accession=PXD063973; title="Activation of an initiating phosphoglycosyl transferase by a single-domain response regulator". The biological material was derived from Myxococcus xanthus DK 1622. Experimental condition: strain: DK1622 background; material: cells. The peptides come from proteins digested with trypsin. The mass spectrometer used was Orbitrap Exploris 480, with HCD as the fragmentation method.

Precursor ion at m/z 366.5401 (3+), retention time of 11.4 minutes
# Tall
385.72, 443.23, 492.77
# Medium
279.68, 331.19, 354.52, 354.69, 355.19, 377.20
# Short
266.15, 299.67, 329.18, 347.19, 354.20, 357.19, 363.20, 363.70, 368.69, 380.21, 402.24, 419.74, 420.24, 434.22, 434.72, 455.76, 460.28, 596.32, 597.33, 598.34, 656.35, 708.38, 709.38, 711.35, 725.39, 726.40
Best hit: LVDPDRVQR, probability 0.99
Theoretical neutral mass: 1096.5989 Da; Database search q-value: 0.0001; Organism: Myxococcus xanthus; Precursor neutral mass: 1096.598 Da
What each peak is: y(4)^2 279.68, y(6)-17^2 377.20, y(6)^2 385.72, y(3) 402.24, y(7)-18^2 434.22, y(7)-17^2 434.72, y(7)^2 443.23, y(8)^2 492.77, int(PDRVQ) 596.32, y(5)-17 656.35